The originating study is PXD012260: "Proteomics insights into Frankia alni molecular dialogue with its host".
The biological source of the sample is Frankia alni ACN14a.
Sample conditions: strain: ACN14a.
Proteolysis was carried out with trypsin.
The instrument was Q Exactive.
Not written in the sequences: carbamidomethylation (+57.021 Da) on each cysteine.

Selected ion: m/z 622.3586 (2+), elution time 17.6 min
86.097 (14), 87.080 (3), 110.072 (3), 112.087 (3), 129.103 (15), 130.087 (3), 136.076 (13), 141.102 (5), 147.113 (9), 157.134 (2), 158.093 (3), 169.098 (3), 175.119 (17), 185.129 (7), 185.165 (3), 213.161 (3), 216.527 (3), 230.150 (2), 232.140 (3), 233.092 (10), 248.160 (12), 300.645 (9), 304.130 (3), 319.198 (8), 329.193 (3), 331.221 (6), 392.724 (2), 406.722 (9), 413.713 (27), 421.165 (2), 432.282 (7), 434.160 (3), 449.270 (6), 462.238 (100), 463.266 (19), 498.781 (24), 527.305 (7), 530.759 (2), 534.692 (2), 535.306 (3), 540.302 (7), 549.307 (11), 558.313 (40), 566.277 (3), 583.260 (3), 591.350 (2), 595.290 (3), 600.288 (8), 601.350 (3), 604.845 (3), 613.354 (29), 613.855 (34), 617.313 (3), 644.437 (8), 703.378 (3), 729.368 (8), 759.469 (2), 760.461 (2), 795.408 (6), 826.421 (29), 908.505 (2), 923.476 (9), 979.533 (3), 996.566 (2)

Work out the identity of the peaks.
| m/z | ion |
|---|---|
| 147.113 | y1 +K |
| 248.160 | y2 +T |
| 319.198 | y3 +A |
| 432.282 | y4 +L |
| 644.437 | y6 +IV |
| 759.469 | y7 +D |
| 600.288 | b5 |
| 300.645 | b5++ |
| 406.722 | b7++ +IV |
| 463.266 | b8++ +L |
| 996.566 | b9 +A |
| 498.781 | b9++ |
| 549.307 | b10++ +T |
| 129.103 | y1-H2O |
| 130.087 | y1-NH3 |
| 230.150 | y2-H2O |
| 583.260 | b5-NH3 |
| 795.408 | b7-NH3 |
| 908.505 | b8-NH3 |
| 979.533 | b9-NH3 |
| 540.302 | b10-H2O++ |
| 613.354 | prec-H2O++ |
| 613.855 | prec-NH3++ |
| 86.097 | immonium L/I |
| 112.087 | immonium R-NH3 |

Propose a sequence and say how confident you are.
1) GRRDDIVLATK [99%]

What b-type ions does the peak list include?
b5, b7, b8, b9 and b10.

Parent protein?
Aldoketoreductase (FRAAL5526, Q0REF1), residues 70 to 80.

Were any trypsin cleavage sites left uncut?
Missed after R2 and R3; count 2.